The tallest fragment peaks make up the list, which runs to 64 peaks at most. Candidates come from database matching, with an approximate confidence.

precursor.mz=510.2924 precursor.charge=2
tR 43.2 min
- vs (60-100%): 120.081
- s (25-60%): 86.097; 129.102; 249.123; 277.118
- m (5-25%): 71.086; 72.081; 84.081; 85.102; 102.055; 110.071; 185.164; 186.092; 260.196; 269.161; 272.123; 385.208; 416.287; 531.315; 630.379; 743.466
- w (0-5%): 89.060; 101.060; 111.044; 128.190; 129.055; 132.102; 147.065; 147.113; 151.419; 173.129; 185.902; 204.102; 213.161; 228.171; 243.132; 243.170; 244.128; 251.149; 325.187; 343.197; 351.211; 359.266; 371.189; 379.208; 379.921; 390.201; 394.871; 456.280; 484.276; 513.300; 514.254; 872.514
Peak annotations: y1 +L = 132.102, y2 +K = 260.196, y3 +V = 359.266, y4 +G = 416.287, y5 +D = 531.315, y6 +V = 630.379, y7 +L = 743.466, y8 +E = 872.514, b2 +FE = 277.118, b3 +L = 390.201, y2-NH3 = 243.170, y5-H2O = 513.300, a2 = 249.123, int LV-CO = 185.164, int LV = 213.161, int VK = 228.171, int EL = 243.132, int VDG = 272.123, int LVDG = 385.208, immonium V = 72.081, immonium K-NH3 = 84.081, immonium L/I = 86.097, immonium E = 102.055, immonium F = 120.081
Matches:
#1 FELVDGVKL, probability 99%
PTMs: none | Precursor error: +0.3 ppm | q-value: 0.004 | Protein match: Neuropilin-1 (NRP1, O14786) | Location: 901-909 | Protein's organism: Homo sapiens | Neutral mass: 1018.570 Da | Stretches of unproven order: none

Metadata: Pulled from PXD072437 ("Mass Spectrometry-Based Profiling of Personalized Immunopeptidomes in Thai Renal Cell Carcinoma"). Sample from Homo sapiens. Tissue pulverised and lysed; HLA class I complexes immunopurified with W6/32 antibody on Protein G; peptides eluted in 10% acetic acid; offline RP-HPLC into 11 pooled fractions; nano LC-MS/MS on Q Exactive, label-free. The sample: material: kidney tumour tissue; clinical group: renal cell carcinoma; extract: HLA class I immunopeptides (W6/32 immunoprecipitation); fraction: 7. Protease treatment was omitted before the peptides were measured. The instrument in this experiment was Q Exactive HF.